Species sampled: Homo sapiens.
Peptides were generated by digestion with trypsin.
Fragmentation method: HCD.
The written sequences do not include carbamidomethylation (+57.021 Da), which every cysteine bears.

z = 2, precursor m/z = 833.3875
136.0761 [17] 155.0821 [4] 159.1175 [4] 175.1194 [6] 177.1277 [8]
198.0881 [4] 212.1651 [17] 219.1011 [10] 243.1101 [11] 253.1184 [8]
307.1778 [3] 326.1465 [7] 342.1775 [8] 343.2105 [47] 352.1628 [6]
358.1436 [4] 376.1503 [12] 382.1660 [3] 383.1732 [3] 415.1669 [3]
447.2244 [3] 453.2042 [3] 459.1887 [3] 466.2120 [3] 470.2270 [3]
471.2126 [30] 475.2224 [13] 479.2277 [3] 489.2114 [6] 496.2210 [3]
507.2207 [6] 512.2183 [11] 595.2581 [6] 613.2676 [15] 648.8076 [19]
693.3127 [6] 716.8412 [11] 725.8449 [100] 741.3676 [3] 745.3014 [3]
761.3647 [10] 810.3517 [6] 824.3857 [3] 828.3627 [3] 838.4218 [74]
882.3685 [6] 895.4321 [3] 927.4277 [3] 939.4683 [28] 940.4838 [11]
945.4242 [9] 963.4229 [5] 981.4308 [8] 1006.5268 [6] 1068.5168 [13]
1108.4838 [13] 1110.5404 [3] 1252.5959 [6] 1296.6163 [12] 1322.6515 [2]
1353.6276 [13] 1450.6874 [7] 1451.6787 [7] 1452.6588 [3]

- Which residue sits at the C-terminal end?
  R (arginine).

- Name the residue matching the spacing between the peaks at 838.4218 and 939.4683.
  That is a gap of 101.0465, so it matches threonine (T) (residue mass 101.0477).

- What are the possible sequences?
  {"GSAPGPMETPPWDPAR": "very strong"}

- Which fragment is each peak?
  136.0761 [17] [none] 155.0821 [4] [PG internal] 159.1175 [4] [none] 175.1194 [6] [y1] 177.1277 [8] [none]
198.0881 [4] [b3-H2O] 212.1651 [17] [none] 219.1011 [10] [none] 243.1101 [11] [none] 253.1184 [8] [none]
307.1778 [3] [none] 326.1465 [7] [none] 342.1775 [8] [none] 343.2105 [47] [y3] 352.1628 [6] [b5-H2O]
358.1436 [4] [PME internal] 376.1503 [12] [none] 382.1660 [3] [none] 383.1732 [3] [PGPM internal] 415.1669 [3] [GPME internal]
447.2244 [3] [none] 453.2042 [3] [none] 459.1887 [3] [PMET internal] 466.2120 [3] [none] 470.2270 [3] [none]
471.2126 [30] [none] 475.2224 [13] [none] 479.2277 [3] [none] 489.2114 [6] [none] 496.2210 [3] [PPWD internal]
507.2207 [6] [none] 512.2183 [11] [PGPME internal] 595.2581 [6] [none] 613.2676 [15] [PGPMET internal] 648.8076 [19] [y11^2+]
693.3127 [6] [none] 716.8412 [11] [y13-H2O^2+] 725.8449 [100] [y13^2+] 741.3676 [3] [y6] 745.3014 [3] [none]
761.3647 [10] [y14^2+] 810.3517 [6] [b9-H2O] 824.3857 [3] [prec-H2O^2+] 828.3627 [3] [b9] 838.4218 [74] [y7]
882.3685 [6] [none] 895.4321 [3] [none] 927.4277 [3] [none] 939.4683 [28] [y8] 940.4838 [11] [none]
945.4242 [9] [none] 963.4229 [5] [none] 981.4308 [8] [none] 1006.5268 [6] [none] 1068.5168 [13] [y9]
1108.4838 [13] [none] 1110.5404 [3] [none] 1252.5959 [6] [none] 1296.6163 [12] [y11] 1322.6515 [2] [none]
1353.6276 [13] [y12] 1450.6874 [7] [y13] 1451.6787 [7] [y13 13C] 1452.6588 [3] [none]

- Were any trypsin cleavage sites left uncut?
  Missed sites: 0.

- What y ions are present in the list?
  y1, y3, y6, y7, y8, y9, y11, y12, y13 and y14.

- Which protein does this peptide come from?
  Integral membrane protein GPR137B (GPR137B, O60478), residues 10 to 25.